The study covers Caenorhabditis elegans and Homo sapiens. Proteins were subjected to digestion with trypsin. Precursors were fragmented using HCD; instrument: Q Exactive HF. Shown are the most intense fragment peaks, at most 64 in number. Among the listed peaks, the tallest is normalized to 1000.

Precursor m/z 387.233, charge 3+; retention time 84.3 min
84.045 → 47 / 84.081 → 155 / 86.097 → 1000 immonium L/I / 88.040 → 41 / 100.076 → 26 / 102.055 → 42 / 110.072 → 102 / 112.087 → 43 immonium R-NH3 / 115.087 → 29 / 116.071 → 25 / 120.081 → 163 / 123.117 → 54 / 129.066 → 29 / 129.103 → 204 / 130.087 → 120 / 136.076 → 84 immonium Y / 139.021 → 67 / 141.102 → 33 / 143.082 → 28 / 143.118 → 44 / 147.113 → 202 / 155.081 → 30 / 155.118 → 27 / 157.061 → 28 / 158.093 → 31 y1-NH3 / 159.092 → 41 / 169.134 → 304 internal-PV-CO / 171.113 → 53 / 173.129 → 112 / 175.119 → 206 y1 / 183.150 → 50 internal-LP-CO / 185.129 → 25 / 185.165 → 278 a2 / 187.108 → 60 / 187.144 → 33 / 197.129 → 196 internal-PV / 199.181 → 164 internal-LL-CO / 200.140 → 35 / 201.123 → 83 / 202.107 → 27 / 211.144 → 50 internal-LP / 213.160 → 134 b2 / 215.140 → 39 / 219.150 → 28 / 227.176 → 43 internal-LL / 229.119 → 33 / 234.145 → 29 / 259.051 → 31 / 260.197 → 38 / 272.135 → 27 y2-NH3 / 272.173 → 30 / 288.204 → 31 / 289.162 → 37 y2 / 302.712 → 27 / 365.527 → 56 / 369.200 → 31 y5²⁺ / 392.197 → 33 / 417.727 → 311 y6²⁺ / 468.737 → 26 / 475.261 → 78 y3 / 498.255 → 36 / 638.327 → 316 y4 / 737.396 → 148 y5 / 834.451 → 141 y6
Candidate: VLLPVYK(+58.01)NR
Match probability: 75%
Measured neutral mass: 1158.677 Da